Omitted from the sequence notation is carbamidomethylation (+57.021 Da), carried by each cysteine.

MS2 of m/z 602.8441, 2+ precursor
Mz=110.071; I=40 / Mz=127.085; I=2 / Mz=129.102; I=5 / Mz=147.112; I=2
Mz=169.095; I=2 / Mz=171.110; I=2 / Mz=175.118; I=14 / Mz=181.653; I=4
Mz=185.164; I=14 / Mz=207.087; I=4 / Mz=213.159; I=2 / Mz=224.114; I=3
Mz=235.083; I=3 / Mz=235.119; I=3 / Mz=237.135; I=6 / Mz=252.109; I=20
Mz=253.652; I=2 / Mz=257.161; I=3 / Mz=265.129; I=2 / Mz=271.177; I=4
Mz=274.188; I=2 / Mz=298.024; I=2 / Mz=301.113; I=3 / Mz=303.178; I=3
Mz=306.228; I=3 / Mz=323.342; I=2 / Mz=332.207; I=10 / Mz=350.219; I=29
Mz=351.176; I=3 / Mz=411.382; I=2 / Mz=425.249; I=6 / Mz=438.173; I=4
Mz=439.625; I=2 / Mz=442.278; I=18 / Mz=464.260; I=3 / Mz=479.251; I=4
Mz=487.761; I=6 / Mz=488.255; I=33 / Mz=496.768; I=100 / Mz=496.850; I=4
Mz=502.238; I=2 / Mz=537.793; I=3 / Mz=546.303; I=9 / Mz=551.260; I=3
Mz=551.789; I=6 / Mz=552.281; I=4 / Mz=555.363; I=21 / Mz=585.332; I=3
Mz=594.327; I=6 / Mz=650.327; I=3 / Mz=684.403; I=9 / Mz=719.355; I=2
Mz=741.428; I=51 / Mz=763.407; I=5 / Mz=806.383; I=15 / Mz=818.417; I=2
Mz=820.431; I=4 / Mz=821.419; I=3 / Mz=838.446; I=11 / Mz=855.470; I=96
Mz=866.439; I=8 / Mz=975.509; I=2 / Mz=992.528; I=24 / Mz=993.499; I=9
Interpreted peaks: 110.071 is Imm-H, 175.118 is y1, 185.164 is a2, 213.159 is b2, 224.114 is internal HN-CO, 237.135 is internal VH, 252.109 is internal HN, 257.161 is y2-NH3, 274.188 is y2, 301.113 is internal NGE, 332.207 is b3-H2O, 350.219 is b3, 351.176 is internal VHN, 425.249 is y4-NH3, 438.173 is internal HNGE, 442.278 is y4, 464.260 is b4, 487.761 is y9-H2O^2, 488.255 is y9-NH3^2, 496.768 is y9^2, 537.793 is y10-NH3^2, 546.303 is y10^2, 555.363 is y5, 594.327 is precursor-NH3^2, 650.327 is b6, 684.403 is y6, 741.428 is y7, 763.407 is b7, 838.446 is y8-NH3, 855.470 is y8, 975.509 is y9-NH3, 992.528 is y9
Best candidate: LVHNGELPAVR [high, 99%]
Modified residues: none | Calculated monoisotopic mass: 1203.6724 Da | Mass error: +1.0 ppm | Bond coverage: 9 of 10 | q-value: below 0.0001 | Stretches of unproven order: P8-A9

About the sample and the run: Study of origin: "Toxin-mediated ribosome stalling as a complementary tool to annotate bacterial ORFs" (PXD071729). The biological source of the sample is Mycobacterium tuberculosis H37Rv. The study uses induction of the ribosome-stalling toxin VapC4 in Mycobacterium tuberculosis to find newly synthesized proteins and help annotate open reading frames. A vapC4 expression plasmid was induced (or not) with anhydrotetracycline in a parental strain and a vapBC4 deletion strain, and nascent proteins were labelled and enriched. The protease here was trypsin. The instrument in this experiment was Orbitrap Eclipse.